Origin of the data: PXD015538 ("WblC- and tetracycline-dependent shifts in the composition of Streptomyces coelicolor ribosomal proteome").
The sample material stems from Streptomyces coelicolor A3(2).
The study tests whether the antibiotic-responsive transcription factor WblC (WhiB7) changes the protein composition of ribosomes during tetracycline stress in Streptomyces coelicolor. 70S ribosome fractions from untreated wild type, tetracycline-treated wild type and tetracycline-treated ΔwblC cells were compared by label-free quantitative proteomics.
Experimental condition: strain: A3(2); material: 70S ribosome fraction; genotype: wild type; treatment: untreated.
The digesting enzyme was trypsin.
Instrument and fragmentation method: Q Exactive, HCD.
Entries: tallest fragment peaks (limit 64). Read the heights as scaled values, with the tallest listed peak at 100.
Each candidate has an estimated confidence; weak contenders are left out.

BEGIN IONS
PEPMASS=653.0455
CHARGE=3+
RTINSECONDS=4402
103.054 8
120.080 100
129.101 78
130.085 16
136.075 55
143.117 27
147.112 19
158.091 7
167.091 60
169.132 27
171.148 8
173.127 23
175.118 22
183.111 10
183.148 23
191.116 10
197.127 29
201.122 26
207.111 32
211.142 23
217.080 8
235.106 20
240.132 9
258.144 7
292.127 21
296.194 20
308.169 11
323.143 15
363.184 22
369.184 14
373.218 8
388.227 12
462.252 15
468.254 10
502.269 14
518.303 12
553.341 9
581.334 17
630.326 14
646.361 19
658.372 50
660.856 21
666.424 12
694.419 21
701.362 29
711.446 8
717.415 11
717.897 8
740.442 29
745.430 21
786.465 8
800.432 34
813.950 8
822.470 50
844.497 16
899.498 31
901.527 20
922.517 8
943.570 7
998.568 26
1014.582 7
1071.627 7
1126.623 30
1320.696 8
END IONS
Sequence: ISIPLIH[Carbamidomethyl]QVVVAQNAAAR
Probability: 90%
Runners-up: none
Molecular formula: C87H149N27O24
Calculated mass: 1956.1269 Da
Mass error: -6.2 ppm
Matched intensity: 33%
Bonds covered: 13 of 17
Fragment matches: [(158.091, "y1-NH3+"), (173.127, "a2+"), (175.118, "y1+"), (183.111, "b2-H2O+"), (201.122, "b2+"), (296.194, "b3-H2O+"), (388.227, "y4+"), (502.269, "y5+"), (518.303, "int PLIH[Carbamidomethyl]"), (630.326, "y6+"), (646.361, "int PLIH[Carbamidomethyl]Q"), (660.856, "y12++"), (701.362, "y7+"), (745.430, "int PLIH[Carbamidomethyl]QV"), (800.432, "y8+"), (813.950, "y15-NH3++"), (822.470, "y15++"), (899.498, "y9+"), (922.517, "y17++"), (998.568, "y10+"), (1126.623, "y11+"), (1320.696, "y12+")]